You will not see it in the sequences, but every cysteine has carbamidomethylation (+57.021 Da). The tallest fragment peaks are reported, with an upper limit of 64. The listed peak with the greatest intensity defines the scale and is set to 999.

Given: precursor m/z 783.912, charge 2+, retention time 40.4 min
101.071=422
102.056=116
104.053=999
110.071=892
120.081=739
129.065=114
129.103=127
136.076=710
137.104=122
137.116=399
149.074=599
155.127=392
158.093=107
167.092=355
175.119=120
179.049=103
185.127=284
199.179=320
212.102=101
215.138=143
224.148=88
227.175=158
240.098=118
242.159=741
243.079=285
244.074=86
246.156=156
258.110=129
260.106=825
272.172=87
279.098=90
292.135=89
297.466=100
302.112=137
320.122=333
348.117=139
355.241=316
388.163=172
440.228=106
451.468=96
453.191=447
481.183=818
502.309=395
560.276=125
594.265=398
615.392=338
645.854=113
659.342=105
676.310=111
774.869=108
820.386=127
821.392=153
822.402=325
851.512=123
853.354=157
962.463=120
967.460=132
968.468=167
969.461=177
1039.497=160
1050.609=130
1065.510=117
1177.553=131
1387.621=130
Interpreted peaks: 155.127 y1 +K[Label:13C(6)15N(2)] | 242.159 y2 +S | 355.241 y3 +L | 502.309 y4 +F | 615.392 y5 +L | 851.512 y7 +HV | 1050.609 y9 +AQ | 260.106 b2 +MQ | 388.163 b3 +Q | 853.354 b7 | 1065.510 b9 +VL | 137.116 y1-H2O | 224.148 y2-H2O | 645.854 y11-NH3++ | 243.079 b2-NH3 | 240.098 internal QE-H2O | 258.110 internal QE | 101.071 imm(Q) | 102.056 imm(E) | 104.053 imm(M) | 110.071 imm(H) | 120.081 imm(F)
ID: MQQEAQHVLFLSK[Label:13C(6)15N(2)]
How sure: secure
Modifications: a heavy SILAC label on K13
Monoisotopic mass: 1565.8115 Da
Bond coverage: 10 of 12
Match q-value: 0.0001
From protein: Coiled-coil domain-containing protein 137 (CCDC137, Q6PK04)
Location: 129-141
Protein's organism: Homo sapiens
Precursor neutral mass: 1565.809 Da
Order not fixed by the main ion series: M1-Q2, A5-Q6

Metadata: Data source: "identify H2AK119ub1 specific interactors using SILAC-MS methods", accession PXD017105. Species sampled: Homo sapiens. The study seeks nuclear proteins that bind specifically to nucleosomes carrying H2A lysine 119 monoubiquitination. Immobilised unmodified H2A or H2AK119ub1 mononucleosomes were incubated with SILAC light or heavy 293T nuclear extracts, and the pull-downs were combined and analysed in forward and label-swapped reverse experiments, each in duplicate. The sample: strain: HEK293T; material: nuclear extract pull-down; extract: mononucleosome pull-down, in-gel digest; bait: H2AK119ub1 mononucleosome and unmodified H2A mononucleosome mixed. The proteins were cleaved with trypsin. Data were collected with HCD fragmentation on Q Exactive.